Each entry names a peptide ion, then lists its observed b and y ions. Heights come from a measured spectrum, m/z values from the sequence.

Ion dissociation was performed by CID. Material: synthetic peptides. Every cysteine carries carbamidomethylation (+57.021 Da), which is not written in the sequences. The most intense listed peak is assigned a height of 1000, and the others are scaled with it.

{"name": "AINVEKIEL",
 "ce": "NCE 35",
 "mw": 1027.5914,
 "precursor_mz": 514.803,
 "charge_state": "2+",
 "mz": [957.562, 897.504, 844.477, 768.461, 730.435, 655.377, 631.366, 527.282, 502.324, 479.284, 449.256, 422.742, 398.240, 384.734, 374.229, 365.721, 328.192, 316.187, 299.171, 261.145, 185.128],
 "I": [1, 838, 1000, 702, 307, 73, 772, 113, 149, 39, 602, 364, 340, 19, 39, 8, 5, 1, 290, 148, 234],
 "ion": ["y8", "b8", "y7", "b7", "y6", "b6", "y5", "b5", "y4", "y8²⁺", "b8²⁺", "y7²⁺", "b4", "b7²⁺", "y3", "y6²⁺", "b6²⁺", "y5²⁺", "b3", "y2", "b2"]}

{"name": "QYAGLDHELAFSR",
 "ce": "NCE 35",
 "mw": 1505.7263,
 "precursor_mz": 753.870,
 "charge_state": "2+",
 "mz": [1378.675, 1332.622, 1245.590, 1215.612, 1144.575, 1098.521, 1087.553, 1027.484, 974.469, 914.400, 859.442, 785.358, 722.383, 689.841, 648.299, 623.299, 608.309, 593.341, 572.791, 544.280, 533.272, 514.246, 487.738, 480.257, 430.225, 420.188, 409.219, 393.182, 363.166, 292.129, 262.151],
 "I": [29, 167, 168, 462, 413, 137, 69, 120, 901, 172, 1000, 85, 619, 494, 311, 180, 856, 681, 532, 205, 98, 27, 82, 395, 242, 52, 464, 16, 161, 113, 192],
 "ion": ["y12", "b12", "b11", "y11", "y10", "b10", "y9", "b9", "y8", "b8", "y7", "b7", "y6", "y12²⁺", "b6", "b11²⁺", "y11²⁺", "y5", "y10²⁺", "y9²⁺", "b5", "b9²⁺", "y8²⁺", "y4", "y7²⁺", "b4", "y3", "b7²⁺", "b3", "b2", "y2"]}

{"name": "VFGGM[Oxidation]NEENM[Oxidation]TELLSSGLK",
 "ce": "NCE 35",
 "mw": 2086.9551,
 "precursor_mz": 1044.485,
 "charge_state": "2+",
 "mz": [1941.857, 1841.826, 1828.773, 1784.804, 1771.751, 1727.783, 1684.719, 1597.687, 1580.747, 1484.603, 1466.704, 1371.519, 1337.662, 1242.477, 1208.619, 1141.429, 1094.576, 994.951, 994.393, 947.541, 921.416, 892.906, 880.351, 864.395, 846.493, 790.877, 751.308, 717.451, 669.334, 622.265, 604.366, 547.792, 508.222, 491.282, 474.274, 404.250, 361.187, 317.218],
 "I": [36, 31, 7, 6, 36, 13, 64, 332, 495, 184, 327, 179, 709, 66, 879, 69, 260, 302, 302, 487, 758, 88, 268, 92, 307, 92, 143, 683, 30, 76, 606, 5, 57, 1000, 20, 323, 9, 77],
 "ion": ["b18", "y17", "b17", "y16", "b16", "y15", "b15", "b14", "y14", "b13", "y13", "b12", "y12", "b11", "y11", "b10", "y10", "y18²⁺", "b9", "y9", "y17²⁺", "y16²⁺", "b8", "y15²⁺", "y8", "y14²⁺", "b7", "y7", "y12²⁺", "b6", "y6", "y10²⁺", "b5", "y5", "y9²⁺", "y4", "b4", "y3"]}

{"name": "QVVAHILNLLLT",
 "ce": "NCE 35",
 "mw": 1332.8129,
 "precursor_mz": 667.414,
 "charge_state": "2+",
 "mz": [1214.762, 1205.762, 1106.693, 1101.678, 1007.625, 988.594, 936.588, 875.510, 799.529, 761.467, 686.445, 648.383, 607.885, 603.384, 573.361, 553.850, 551.343, 535.299, 494.801, 459.318, 438.259, 398.240, 381.237, 346.234, 327.203, 233.150, 228.134],
 "I": [12, 1, 14, 231, 5, 180, 3, 45, 2, 48, 5, 17, 1000, 3, 20, 12, 843, 13, 275, 13, 18, 2, 3, 25, 4, 46, 8],
 "ion": ["b11", "y11", "y10", "b10", "y9", "b9", "y8", "b8", "y7", "b7", "y6", "b6", "b11²⁺", "y11²⁺", "y5", "y10²⁺", "b10²⁺", "b5", "b9²⁺", "y4", "b8²⁺", "b4", "b7²⁺", "y3", "b3", "y2", "b2"]}